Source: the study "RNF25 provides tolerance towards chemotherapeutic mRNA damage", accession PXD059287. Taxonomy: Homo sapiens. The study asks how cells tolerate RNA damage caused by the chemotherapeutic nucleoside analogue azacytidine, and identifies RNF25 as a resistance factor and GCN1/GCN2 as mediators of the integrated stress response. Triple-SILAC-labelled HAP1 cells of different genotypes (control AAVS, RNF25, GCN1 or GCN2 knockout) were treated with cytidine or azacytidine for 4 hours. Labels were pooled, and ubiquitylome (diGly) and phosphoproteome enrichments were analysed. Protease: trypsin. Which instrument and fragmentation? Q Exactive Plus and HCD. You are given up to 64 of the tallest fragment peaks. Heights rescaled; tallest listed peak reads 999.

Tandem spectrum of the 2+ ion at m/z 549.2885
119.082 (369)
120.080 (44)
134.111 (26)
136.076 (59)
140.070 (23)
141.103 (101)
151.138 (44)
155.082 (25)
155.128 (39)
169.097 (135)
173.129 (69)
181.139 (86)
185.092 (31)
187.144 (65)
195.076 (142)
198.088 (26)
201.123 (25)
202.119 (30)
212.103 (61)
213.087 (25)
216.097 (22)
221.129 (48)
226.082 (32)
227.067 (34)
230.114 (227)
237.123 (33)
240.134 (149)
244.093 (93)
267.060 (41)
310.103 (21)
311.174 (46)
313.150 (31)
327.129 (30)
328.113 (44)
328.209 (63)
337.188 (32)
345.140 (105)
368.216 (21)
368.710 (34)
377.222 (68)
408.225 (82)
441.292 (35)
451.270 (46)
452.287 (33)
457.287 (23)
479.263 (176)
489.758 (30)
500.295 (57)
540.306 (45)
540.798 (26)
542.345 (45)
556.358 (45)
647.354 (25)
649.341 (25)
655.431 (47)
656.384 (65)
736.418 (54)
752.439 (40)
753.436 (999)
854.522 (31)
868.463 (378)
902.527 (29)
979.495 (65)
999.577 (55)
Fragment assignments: 120.080 -> immonium F | 181.139 -> y1+ | 198.088 -> int(NT-H2O) | 202.119 -> a2+ | 212.103 -> b2-H2O+ | 213.087 -> b2-NH3+ | 216.097 -> int(NT) | 230.114 -> b2+ | 244.093 -> int(QD) | 313.150 -> int(PNT) | 327.129 -> b3-H2O+ | 328.113 -> b3-NH3+ | 328.209 -> y2+ | 345.140 -> b3+ | 368.216 -> y6-H2O++ | 368.710 -> y6-NH3++ | 377.222 -> y6++ | 441.292 -> y3+ | 489.758 -> y8-H2O++ | 542.345 -> y4+ | 656.384 -> y5+ | 753.436 -> y6+ | 868.463 -> y7+ | 979.495 -> y8-NH3+
Interpretation: TQDPNTIFR[+6.0201]
How sure: almost certain, 99%
Molecular formula: C41[13C]6H74N14O16
Mass error: +1.5 ppm
Source protein: Ras GTPase-activating protein 3 (RASA3, Q14644)
Protein positions: 363-371
Protein's organism: Homo sapiens
Observed mass: 1096.562 Da